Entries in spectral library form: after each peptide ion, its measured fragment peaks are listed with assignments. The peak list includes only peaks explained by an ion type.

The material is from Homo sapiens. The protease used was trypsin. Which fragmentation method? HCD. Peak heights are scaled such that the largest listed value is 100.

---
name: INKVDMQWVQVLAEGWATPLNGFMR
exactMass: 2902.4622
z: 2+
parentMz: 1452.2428
masses: [120.081,159.092,175.120,228.135,260.106,325.190,339.206,356.231,455.298,510.251,561.216,570.329,701.366,817.414,829.426,834.430,935.481,1006.517,1114.578,1249.617,1378.650,1449.696,1789.906,2075.076]
heights: [11,8,25,11,10,10,10,8,31,26,23,21,9,8,10,100,35,45,10,59,21,29,11,9]
annotation: ["F immonium","W immonium","y1","b2","int. MQ","int. PLN","b3-NH3","b3","b4","y4","int. DMQW","b5","b6","y7-NH3","b7","y7","y8","y9","b9","y11","y12","y13","y16","y18"]
Match confidence: 0.99

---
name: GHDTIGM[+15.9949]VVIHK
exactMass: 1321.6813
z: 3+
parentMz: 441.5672
masses: [110.071,129.102,130.086,147.113,167.093,195.088,251.150,266.161,284.171,292.104,310.115,350.219,364.653,393.151,397.255,411.162,420.234,496.322,506.236,524.244,563.256,581.268,595.393,664.303,728.302,735.456,827.367]
heights: [85,24,19,24,28,69,39,55,97,16,26,25,12,19,61,49,29,78,13,14,27,100,62,15,42,18,12]
annotation: ["H immonium","y1-H2O","y1-NH3","y1","a2","b2","int. IH","y2-H2O","y2","b3-H2O","b3","int. VIH","b7(2+)","b4-H2O","y3","b4","precursor-CH4SO(3+)","y4","b5-H2O","b5","b6-H2O","b6","y5","b7-CH4SO","b7","y7-CH4SO","b8"]
Match confidence: 0.99